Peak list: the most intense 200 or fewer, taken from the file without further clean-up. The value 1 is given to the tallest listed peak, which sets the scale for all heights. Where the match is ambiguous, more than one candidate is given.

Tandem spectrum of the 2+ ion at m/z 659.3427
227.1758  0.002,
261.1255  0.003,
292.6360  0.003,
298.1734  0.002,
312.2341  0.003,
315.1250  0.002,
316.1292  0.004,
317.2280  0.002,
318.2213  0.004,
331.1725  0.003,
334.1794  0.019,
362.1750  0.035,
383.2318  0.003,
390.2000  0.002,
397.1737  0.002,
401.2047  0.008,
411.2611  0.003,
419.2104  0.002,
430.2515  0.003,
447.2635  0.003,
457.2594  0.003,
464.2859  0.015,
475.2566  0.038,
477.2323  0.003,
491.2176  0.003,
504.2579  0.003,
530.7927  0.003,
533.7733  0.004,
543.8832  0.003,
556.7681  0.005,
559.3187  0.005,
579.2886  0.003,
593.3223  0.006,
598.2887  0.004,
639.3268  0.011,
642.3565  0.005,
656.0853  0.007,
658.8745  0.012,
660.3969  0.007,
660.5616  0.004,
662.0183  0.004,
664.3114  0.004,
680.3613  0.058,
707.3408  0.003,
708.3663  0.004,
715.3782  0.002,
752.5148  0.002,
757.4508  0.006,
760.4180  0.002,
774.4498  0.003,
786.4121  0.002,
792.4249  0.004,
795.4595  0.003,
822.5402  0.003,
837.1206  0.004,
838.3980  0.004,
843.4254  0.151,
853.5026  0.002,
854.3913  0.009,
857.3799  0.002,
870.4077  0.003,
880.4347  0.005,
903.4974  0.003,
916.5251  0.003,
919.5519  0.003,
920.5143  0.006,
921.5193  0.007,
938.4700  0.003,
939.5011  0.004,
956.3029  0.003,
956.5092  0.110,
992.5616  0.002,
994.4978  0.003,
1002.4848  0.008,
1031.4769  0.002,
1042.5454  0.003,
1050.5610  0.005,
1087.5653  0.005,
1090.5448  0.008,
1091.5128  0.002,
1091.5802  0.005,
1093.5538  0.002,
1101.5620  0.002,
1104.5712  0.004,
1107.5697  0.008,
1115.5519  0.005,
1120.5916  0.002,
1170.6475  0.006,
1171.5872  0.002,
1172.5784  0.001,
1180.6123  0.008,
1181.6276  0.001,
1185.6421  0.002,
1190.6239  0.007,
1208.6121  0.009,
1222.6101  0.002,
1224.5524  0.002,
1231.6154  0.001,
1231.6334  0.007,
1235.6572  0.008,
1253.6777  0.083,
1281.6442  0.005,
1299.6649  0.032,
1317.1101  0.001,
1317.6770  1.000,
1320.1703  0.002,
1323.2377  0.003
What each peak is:
  464.2859 y4
  680.3613 y6 +SE
  843.4254 y7 +Y
  956.5092 y8 +L
  1170.6475 y9 +K[+86.0368]
  362.1750 b2 +M[+15.9949]K[+86.0368]
  475.2566 b3 +L
  854.3913 b6 +YSE
  298.1734 b2-CH4SO
  411.2611 b3-CH4SO
  707.3408 b5-H2O
  1107.5697 b9-CH4SO
  334.1794 a2
  447.2635 a3
  1317.6770 precursor
  390.2000 EFL internal
  477.2323 SEFL internal
Leading candidate: M[+15.9949]K[+86.0368]LYSEFLGK
Reliability: 0.40

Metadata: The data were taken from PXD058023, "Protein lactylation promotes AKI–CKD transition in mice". organism=Mus musculus. The enzyme used for digestion was trypsin. Measured on timsTOF Pro. Note that fragments of known charge are reported as if singly charged.